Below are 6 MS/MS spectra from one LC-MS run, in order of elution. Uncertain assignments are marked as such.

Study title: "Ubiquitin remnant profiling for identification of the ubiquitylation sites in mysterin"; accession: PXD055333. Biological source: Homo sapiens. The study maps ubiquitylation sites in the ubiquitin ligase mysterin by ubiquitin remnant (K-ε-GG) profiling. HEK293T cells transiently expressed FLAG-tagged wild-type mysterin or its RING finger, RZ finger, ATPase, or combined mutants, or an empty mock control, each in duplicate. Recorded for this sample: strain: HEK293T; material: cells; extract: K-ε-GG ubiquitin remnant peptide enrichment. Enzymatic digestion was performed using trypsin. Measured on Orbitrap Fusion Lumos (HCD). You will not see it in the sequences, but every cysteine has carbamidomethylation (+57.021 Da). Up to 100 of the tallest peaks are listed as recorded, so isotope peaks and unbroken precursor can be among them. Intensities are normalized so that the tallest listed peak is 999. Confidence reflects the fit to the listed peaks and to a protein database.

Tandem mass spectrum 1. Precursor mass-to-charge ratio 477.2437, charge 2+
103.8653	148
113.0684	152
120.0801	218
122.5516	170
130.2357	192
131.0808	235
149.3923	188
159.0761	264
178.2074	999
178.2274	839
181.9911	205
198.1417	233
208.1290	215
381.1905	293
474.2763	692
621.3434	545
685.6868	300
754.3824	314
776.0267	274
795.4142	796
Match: GTSSFGK[+114.0429]R
ID confidence: 0.90
Next best: none close
PTMs: a diglycine remnant of ubiquitin on K7; Monoisotopic mass: 952.4726 Da; Explained intensity: 38%; Protein's organism: Homo sapiens
Peak labels:
ion	m/z
y3	474.2763
y4	621.3434
y6	795.4142
b2	159.0761
a2	131.0808
immonium F	120.0801

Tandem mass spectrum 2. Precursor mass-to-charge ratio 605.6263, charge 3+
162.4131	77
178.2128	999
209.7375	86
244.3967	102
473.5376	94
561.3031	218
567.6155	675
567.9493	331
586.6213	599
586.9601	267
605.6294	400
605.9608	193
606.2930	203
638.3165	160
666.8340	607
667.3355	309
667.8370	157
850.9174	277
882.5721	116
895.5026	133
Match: [-17.0265]-QEK[+114.0429]GGSRGEEVGELSR
ID confidence: 0.60
Next best: other [0.40]
Peak labels:
ion	m/z
y5	561.3031
y12^2	638.3165
y13^2	666.8340
precursor^3	605.6294
precursor^3+i	605.9608
precursor^3+2i	606.2930
y13^2+i	667.3355
y13^2+2i	667.8370

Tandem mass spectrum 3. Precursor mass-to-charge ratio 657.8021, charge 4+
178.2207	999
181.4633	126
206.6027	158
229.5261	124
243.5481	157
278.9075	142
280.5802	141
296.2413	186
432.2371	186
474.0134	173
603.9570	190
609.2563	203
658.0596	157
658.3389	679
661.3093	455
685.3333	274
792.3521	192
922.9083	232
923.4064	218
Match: DREVNAVDSEHEK[+114.0429]NVMNDAWR
ID confidence: 0.90
Next best: none close
PTMs: a diglycine remnant of ubiquitin on K13; Monoisotopic mass: 2627.1783 Da; Explained intensity: 31%; Protein's organism: Homo sapiens
Peak labels:
ion	m/z
y3	432.2371
y5	661.3093
y6	792.3521
y14^2	922.9083
b6	685.3333
y14^2+i	923.4064

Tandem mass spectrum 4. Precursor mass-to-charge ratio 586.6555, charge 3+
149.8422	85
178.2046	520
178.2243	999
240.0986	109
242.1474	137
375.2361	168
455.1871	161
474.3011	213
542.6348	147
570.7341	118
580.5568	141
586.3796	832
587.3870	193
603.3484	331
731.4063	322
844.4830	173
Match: QQSQLSK[+114.0429]LQEVSLR
ID confidence: 0.90
Next best: none close
PTMs: a diglycine remnant of ubiquitin on K7; Monoisotopic mass: 1756.9432 Da; Explained intensity: 32%; Protein's organism: Homo sapiens
Peak labels:
ion	m/z
y3	375.2361
y4	474.3011
y5	603.3484
y6	731.4063
y7	844.4830
b2-17	240.0986
b4-17	455.1871

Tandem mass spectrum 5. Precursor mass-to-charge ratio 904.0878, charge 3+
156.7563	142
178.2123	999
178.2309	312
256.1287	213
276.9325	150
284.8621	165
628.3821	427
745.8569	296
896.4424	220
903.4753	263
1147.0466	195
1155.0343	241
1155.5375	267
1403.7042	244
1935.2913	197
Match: SSVQEECVSTISSSK[+114.0429]DEDPLAATR
ID confidence: 0.60
Next best: other [0.40]
Peak labels:
ion	m/z
y6	628.3821
y13^2	745.8569
y16^2	896.4424
y20^2	1155.0343
b3-18	256.1287
y20^2+i	1155.5375

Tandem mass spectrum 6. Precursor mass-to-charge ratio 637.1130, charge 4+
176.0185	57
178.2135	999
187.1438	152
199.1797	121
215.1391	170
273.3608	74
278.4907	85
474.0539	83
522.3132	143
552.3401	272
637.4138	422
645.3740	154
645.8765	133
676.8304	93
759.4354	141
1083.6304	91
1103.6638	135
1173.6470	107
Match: ILK[+114.0429]QSMTLNLADPVGSLKPHLR
ID confidence: 0.60
Next best: other [0.40]
Peak labels:
ion	m/z
y4	522.3132
y10	1103.6638
y10^2	552.3401
y12^2	645.3740
a2	199.1797
y12^2+i	645.8765